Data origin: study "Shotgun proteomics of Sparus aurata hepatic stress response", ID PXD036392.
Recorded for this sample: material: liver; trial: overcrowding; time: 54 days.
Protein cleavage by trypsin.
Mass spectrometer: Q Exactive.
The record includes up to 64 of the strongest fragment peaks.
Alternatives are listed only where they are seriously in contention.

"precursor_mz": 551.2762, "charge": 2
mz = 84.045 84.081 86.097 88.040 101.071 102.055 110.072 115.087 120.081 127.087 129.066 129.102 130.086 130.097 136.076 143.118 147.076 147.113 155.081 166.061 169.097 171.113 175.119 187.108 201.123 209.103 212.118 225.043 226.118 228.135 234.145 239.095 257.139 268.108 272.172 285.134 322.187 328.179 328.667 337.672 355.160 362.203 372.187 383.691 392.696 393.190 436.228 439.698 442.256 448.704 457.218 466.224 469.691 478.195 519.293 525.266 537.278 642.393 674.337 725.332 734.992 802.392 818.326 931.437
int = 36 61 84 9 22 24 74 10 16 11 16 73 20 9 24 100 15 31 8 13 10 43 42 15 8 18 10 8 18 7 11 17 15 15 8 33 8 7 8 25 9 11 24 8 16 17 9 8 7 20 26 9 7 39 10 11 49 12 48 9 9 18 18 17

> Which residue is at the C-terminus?
R, that is, arginine.

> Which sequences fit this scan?
GIEQHTNFR
P(correct): 99%

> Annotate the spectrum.
y1	175.119
y2	322.187
y3	436.228
y4	537.278
y5	674.337
y5++	337.672
y6	802.392
y7	931.437
y7++	466.224
b2	171.113
y5-H2O++	328.667
y6-H2O++	392.696
y6-NH3++	393.190
y7-H2O++	457.218
a2	143.118
imm. E-H2O	84.045
imm. L/I	86.097
imm. Q	101.071
imm. E	102.055
imm. H	110.072
imm. F	120.081

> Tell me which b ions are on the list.
b2.

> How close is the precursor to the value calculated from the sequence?
Calculation gives m/z 551.2754, hence an error of +1.4 ppm.